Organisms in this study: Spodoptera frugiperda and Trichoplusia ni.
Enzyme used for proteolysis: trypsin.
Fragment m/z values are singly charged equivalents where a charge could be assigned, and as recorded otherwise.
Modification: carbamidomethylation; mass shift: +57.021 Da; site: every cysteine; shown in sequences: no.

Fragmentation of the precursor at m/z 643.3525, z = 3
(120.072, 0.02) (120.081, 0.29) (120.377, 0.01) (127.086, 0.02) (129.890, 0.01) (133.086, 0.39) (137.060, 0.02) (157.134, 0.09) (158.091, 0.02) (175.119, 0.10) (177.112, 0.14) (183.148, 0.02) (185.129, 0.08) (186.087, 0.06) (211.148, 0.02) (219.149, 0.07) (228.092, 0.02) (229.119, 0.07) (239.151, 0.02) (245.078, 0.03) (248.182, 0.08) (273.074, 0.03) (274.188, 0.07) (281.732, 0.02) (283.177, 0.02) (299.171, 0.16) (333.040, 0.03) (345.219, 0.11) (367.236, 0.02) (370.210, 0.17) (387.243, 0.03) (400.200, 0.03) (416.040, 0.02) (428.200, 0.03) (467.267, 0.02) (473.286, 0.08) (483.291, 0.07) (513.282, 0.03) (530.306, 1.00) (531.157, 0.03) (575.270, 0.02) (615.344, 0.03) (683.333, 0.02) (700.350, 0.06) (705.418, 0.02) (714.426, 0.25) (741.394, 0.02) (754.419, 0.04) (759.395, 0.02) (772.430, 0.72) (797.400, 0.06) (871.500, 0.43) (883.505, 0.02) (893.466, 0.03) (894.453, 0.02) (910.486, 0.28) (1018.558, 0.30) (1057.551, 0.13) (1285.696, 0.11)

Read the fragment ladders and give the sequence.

Given a precursor m/z of 643.3525 and a charge of 3+, the neutral mass equals 1927.036 Da.

y ions: C-terminus first, starting mass water plus a proton (19.018):
y1 175.119: +156.101 = R
y2 274.188: +99.069 = V
y3 345.219: +71.031 = A
y4 473.286: +128.067 = Q
y5 530.306: +57.020 = G
y7 772.430: +242.124 = maybe E + L/I, or K + N; order not shown
y8 871.500: +99.070 = V
y9 1018.558: +147.058 = F
Whole peptide (MH+) minus the last y ion: 909.48 = residues not identified by this step

Here is the b series, read from the N-terminus and starting from a proton (1.007):
b2 185.129: +184.122 = maybe A + L/I; order not shown
b3 299.171: +114.042 = N
b4 370.210: +71.039 = A
b5 483.291: +113.081 = L/I
b7 700.350: +217.059 = maybe C(+57.02) + G; order not shown
b8 797.400: +97.050 = P
b9 910.486: +113.086 = L/I
b10 1057.551: +147.065 = F

From these steps alone: (184.122 Da)NAL(217.059 Da)PLFV(242.124 Da)GQAVR. L = Leu or Ile.

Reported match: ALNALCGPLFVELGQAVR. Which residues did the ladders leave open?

AL weighs 184.121, for the gap of 184.122.
C(+57.02)G weighs 217.052, for the gap of 217.059.
EL weighs 242.127, for the gap of 242.124.
The peptide's calculated mass is 1927.035 Da.

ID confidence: almost certain
Peak identities: 120.08 [immonium F], 157.13 [a2], 158.09 [y1-NH3], 175.12 [y1], 185.13 [b2], 186.09 [internal NA], 229.12 [internal VE], 274.19 [y2], 299.17 [b3], 345.22 [y3], 370.21 [b4], 428.20 [internal LCGP], 473.29 [y4], 483.29 [b5], 513.28 [y5-NH3], 530.31 [y5], 700.35 [b7], 754.42 [y7-H2O], 772.43 [y7], 797.40 [b8], 871.50 [y8], 893.47 [b9-NH3], 910.49 [b9], 1018.56 [y9], 1057.55 [b10]